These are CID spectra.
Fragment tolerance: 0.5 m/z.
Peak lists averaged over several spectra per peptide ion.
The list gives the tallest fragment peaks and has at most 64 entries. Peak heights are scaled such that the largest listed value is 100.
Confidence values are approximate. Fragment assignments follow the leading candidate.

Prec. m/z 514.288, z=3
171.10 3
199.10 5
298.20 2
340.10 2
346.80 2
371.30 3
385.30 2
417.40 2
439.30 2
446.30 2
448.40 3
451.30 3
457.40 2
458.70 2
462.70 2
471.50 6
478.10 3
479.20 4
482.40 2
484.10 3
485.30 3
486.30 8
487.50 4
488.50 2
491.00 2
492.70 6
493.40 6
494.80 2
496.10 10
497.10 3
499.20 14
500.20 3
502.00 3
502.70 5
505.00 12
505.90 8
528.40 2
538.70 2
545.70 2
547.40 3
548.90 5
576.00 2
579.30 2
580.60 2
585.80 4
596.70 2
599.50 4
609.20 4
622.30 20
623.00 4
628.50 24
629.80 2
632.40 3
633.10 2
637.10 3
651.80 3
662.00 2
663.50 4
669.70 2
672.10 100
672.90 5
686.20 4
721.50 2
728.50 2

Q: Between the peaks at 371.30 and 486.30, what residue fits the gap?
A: Between the peaks lies a gap of 115.00, matching aspartate (D), for which the residue mass is 115.03.

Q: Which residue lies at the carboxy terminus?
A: Arginine (R)

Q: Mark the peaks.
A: y3 = 371.30, y4 = 486.30, y9++ = 505.00, y11++ = 622.30, y12++ = 672.10, b2 = 199.10, b3 = 298.20

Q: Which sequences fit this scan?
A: VVVFSSHVSIDVPR
Conf.: 99%

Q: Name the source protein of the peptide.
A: Trehalose-phosphatase (tps2, O14145), residues 313 to 326.

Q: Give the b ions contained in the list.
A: b2 and b3.